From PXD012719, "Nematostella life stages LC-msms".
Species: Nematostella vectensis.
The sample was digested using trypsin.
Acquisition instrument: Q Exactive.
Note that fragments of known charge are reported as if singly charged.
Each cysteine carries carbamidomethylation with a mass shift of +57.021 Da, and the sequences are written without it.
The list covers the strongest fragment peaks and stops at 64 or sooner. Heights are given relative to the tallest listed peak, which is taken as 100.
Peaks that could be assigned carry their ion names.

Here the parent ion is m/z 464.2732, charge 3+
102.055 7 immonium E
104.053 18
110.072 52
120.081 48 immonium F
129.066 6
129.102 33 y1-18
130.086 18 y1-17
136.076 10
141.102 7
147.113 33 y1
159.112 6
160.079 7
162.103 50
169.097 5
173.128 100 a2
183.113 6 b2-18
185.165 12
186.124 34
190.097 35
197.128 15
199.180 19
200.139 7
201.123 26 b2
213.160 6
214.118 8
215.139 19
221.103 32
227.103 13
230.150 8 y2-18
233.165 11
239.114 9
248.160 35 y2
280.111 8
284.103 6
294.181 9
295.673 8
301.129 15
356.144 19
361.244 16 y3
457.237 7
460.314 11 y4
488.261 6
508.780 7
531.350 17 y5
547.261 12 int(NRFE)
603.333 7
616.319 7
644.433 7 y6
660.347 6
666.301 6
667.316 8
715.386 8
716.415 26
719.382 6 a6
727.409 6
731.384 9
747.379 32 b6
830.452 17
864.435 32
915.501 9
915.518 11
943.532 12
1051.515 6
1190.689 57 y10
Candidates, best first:
1. SLNRFEIAVITK - firm, 99%
Mods: none | Theoretical neutral mass: 1389.7980 Da | Error: -0.2 ppm | Matched intensity: 43% | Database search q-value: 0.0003 | Taxon: Nematostella vectensis | Observed mass: 1389.798 Da